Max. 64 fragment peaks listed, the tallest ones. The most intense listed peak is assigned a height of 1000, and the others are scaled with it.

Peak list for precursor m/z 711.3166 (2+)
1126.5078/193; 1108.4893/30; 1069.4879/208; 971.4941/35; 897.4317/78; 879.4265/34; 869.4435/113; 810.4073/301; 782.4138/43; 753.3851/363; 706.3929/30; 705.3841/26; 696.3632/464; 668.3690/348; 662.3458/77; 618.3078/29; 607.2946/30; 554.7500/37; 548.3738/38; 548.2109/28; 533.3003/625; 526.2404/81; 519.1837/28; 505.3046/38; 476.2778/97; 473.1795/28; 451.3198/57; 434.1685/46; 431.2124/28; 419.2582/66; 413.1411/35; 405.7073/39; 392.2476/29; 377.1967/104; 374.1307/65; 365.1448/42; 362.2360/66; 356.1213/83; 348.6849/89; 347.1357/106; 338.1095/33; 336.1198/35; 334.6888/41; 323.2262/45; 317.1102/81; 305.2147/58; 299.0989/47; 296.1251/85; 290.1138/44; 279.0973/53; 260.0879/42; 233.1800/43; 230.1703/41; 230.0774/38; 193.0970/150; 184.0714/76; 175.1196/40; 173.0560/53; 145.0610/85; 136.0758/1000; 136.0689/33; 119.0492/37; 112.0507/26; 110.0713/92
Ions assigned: y2 +YN (296.13); b1 +(+304.21)-G (362.24); b2 +G (419.26); b3 +G (476.28); b4 +G (533.30); b5 +Y (696.36); b6 +G (753.39); b7 +G (810.41); b8 +S (897.43); b10 +GD (1069.49); b11 +G (1126.51); y2-NH3 (279.10); y3-NH3 (336.12); b8-H2O (879.43); b11-H2O (1108.49); a4 (505.30); a5 (668.37); a7 (782.41); a8 (869.44); int(GS) (145.06); int(GD) (173.06); int(GDG) (230.08); int(SGD) (260.09); int(GSGD) (317.11); int(YGGS) (365.14); imm Y (136.08); cleaved tag (305.21)
Best match: (+304.21)-GGGGYGGSGDGYN (prob. 99%)
Modified residues: a TMTpro tag on the N-terminus; Formula: C53[13C]7H85N15[15N]2O23; Theoretical neutral mass: 1420.6180 Da; Mass error: +0.5 ppm; Matched intensity: 71%; Backbone bonds with an ion: 10 of 12; Precursor neutral mass: 1420.619 Da; Cleavage: one end was not made by the enzyme; Residues whose order the peaks leave open: G9-D10, Y12-N13

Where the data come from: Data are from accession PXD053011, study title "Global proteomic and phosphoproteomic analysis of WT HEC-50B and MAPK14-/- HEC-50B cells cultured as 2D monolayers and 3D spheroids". The sample was obtained from Homo sapiens. Conditions of this sample: strain: HEC-50B; material: cells; time: 12 days culture; extract: phosphopeptides (Fe-NTA enrichment); mixed conditions: wild type and MAPK14 knockout, 2D monolayer and 3D spheroid; fraction: 2. Proteins were cut into peptides with trypsin. The instrument in this experiment was Orbitrap Exploris 480; ions were fragmented by HCD.